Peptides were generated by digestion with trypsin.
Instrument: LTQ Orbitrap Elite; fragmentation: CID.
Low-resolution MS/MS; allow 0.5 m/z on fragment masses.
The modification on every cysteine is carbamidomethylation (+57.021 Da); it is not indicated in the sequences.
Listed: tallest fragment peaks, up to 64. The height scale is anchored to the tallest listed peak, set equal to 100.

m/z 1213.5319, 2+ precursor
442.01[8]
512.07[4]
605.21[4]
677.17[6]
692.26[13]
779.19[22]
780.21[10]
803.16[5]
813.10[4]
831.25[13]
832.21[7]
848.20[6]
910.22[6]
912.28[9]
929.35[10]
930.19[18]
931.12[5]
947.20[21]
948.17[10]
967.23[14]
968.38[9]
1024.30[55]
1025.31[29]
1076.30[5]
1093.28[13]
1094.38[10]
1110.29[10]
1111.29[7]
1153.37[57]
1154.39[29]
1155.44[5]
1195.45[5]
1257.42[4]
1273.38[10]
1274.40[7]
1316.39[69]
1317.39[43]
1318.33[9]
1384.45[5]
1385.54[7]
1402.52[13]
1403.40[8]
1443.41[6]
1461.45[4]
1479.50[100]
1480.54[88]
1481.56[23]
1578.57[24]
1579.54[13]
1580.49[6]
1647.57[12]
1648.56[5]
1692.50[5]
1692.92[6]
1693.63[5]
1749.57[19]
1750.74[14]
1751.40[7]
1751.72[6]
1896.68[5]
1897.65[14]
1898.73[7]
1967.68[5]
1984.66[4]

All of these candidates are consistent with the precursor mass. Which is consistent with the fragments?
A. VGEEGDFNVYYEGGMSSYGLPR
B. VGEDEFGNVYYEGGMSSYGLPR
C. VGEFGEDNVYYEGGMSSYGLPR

VGEDEFGNVYYEGGMSSYGLPR, choice B. Matched b and y ions: 19 for A, 22 for B and 19 for C.

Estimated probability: 0.99
Identified fragments:
- y4, 442.01
- y5, 605.21
- y6, 692.26
- y7, 779.19
- y8, 910.22
- y9, 967.23
- y10, 1024.30
- y11, 1153.37
- y12, 1316.39
- y13, 1479.50
- y14, 1578.57
- y15, 1692.50
- y16, 1749.57
- y17, 1896.68
- b6, 677.17
- b8, 848.20
- b9, 947.20
- b10, 1110.29
- b11, 1273.38
- b12, 1402.52
- b15, 1647.57
- b18, 1984.66
- y13-H2O, 1461.45
- b5-H2O, 512.07
- b8-NH3, 831.25
- b9-H2O, 929.35
- b9-NH3, 930.19
- b10-NH3, 1093.28
- b12-H2O, 1384.45
- b18-NH3, 1967.68
- y7 M+1, 780.21
- b8-NH3 M+1, 832.21
- b9-NH3 M+1, 931.12
- b9 M+1, 948.17
- y9 M+1, 968.38
- y10 M+1, 1025.31
- b10-NH3 M+1, 1094.38
- b10 M+1, 1111.29
- y11 M+1, 1154.39
- b11 M+1, 1274.40
- y12 M+1, 1317.39
- b12 M+1, 1403.40
- y13 M+1, 1480.54
- y14 M+1, 1579.54
- b15 M+1, 1648.56
- y16 M+1, 1750.74